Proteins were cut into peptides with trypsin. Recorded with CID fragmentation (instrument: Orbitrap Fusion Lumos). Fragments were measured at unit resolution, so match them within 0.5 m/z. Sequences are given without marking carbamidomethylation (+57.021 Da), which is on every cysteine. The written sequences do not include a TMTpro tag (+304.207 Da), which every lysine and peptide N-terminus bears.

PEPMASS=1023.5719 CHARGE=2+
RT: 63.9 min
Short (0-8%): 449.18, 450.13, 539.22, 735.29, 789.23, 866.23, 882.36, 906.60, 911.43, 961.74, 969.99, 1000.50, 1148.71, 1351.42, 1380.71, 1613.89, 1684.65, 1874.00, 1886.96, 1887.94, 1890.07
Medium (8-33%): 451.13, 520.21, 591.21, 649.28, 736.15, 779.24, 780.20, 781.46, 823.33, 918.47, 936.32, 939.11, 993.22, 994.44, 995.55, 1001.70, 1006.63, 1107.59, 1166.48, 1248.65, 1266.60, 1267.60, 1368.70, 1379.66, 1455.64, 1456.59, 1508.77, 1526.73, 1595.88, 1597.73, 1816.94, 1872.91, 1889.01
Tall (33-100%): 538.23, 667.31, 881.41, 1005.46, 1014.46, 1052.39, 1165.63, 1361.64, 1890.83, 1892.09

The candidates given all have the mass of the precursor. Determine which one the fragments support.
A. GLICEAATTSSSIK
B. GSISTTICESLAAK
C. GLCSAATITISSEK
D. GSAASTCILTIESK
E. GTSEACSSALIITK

D fits best. A count of matched b and y ions gives 3 for A, 6 for B, 5 for C, 23 for D and 4 for E.

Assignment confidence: secure
Identified fragments:
* 1165.63 = b(9)
* 1052.39 = b(8)
* 1361.64 = b(11)-H2O
* 881.41 = y(5)
* 1014.46 = p-H2O^2+
* 538.23 = y(2)
* 667.31 = y(3)
* 1508.77 = b(12)
* 780.20 = y(4)
* 1266.60 = b(10)
* 1455.64 = y(10)
* 994.44 = y(6)
* 649.28 = y(3)-H2O
* 1368.70 = y(9)
* 1267.60 = y(8)
* 520.21 = b(3)
* 591.21 = b(4)
* 451.13 = y(1)
* 1107.59 = y(7)
* 1166.48 = b(9) isotope
* 1526.73 = y(11)
* 1248.65 = b(10)-H2O
* 1597.73 = y(12)
* 1379.66 = b(11)
* 1456.59 = y(10) isotope
* 779.24 = b(6)
* 449.18 = b(2)
* 1684.65 = y(13)
* 882.36 = y(5) isotope
* 1380.71 = b(11) isotope
* 911.43 = a(7)
* 539.22 = y(2) isotope